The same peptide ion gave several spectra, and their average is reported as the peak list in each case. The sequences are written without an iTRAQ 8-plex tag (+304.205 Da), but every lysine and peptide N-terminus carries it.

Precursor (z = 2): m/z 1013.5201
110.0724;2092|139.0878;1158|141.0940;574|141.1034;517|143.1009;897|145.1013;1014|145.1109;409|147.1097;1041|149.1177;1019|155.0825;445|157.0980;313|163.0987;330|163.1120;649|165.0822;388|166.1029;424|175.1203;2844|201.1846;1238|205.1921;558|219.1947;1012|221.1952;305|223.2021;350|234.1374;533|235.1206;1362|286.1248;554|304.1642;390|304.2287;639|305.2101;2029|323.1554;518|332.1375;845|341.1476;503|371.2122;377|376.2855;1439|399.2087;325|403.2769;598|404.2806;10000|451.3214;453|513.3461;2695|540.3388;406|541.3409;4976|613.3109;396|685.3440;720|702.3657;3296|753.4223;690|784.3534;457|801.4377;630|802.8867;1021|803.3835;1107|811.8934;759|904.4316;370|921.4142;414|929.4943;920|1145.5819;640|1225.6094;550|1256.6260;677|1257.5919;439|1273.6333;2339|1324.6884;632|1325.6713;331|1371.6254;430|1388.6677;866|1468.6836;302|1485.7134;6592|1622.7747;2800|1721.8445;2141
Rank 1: VHPDQSEQVPGMIER
Chance of being right: 0.99
Next best: nothing close
Elemental formula: C79[13C]7H140N25[15N]O28S
Theoretical neutral mass: 2025.0256 Da
Intensity explained: 73%
From protein: Small ribosomal subunit protein bS6 (rpsF, P02358)
Protein positions: 10-24
Protein's organism: Escherichia coli
Peaks accounted for: [(175.1203, "y1+"), (304.1642, "y2+"), (702.3657, "y6+"), (801.4377, "y7+"), (929.4943, "y8+"), (1145.5819, "y10+"), (1273.6333, "y11+"), (1388.6677, "y12+"), (1485.7134, "y13+"), (1622.7747, "y14+"), (811.8934, "y14++"), (404.2806, "b1+"), (541.3409, "b2+"), (753.4223, "b4+"), (1225.6094, "b8+"), (613.3109, "b8++"), (1324.6884, "b9+"), (685.3440, "y6-NH3+"), (1256.6260, "y11-NH3+"), (1371.6254, "y12-NH3+"), (1468.6836, "y13-NH3+"), (802.8867, "y14-H2O++"), (803.3835, "y14-NH3++"), (376.2855, "a1+"), (513.3461, "a2+"), (155.0825, "int. PG"), (235.1206, "int. HP"), (286.1248, "int. PGM"), (341.1476, "int. PDQ"), (399.2087, "int. PGMI"), (110.0724, "immonium H"), (305.2101, "whole tag"), (1325.6713, "b9+ isotope")]

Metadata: Material from Escherichia coli was analysed. The technique used to fragment the peptides was HCD.